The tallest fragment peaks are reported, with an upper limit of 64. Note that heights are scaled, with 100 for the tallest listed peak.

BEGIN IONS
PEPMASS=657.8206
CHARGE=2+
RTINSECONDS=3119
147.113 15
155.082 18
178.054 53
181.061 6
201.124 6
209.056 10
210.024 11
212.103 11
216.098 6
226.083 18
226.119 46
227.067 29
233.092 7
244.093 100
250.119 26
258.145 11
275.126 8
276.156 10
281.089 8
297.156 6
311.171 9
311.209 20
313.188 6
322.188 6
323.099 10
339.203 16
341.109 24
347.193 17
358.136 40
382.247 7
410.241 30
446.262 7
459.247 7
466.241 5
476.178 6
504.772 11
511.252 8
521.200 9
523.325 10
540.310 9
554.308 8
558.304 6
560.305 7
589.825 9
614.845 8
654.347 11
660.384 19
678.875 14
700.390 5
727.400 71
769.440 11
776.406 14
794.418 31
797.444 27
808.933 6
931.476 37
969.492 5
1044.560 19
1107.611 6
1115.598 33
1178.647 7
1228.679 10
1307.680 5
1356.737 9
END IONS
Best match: EVIDWTHASEK - 0.50; or NEPRPLSDEEK isolated at M+1 - 0.05
Another sequence also explains some of the peaks.
Precursor neutral mass: 1313.627 Da
Fragment annotation (top candidate): y1 147.11; a2 201.12; y2-18 258.15; y2 276.16
Apparently also in the isolation window: DQNYPGAIAIHHPNVAEK/3 at m/z 658.67, with b2 244.09; y3 347.19; b3 358.14; y4 446.26; b4 521.20; y5 560.31; y7 794.42; y8 931.48; y9 1044.56; y10 1115.60; y11 1228.68; y13 1356.74

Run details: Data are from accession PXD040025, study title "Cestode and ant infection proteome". The analysed material came from Temnothorax nylanderi. Enzyme used for proteolysis: trypsin. Mass spectrometer: Q Exactive HF. Fragmentation method: HCD.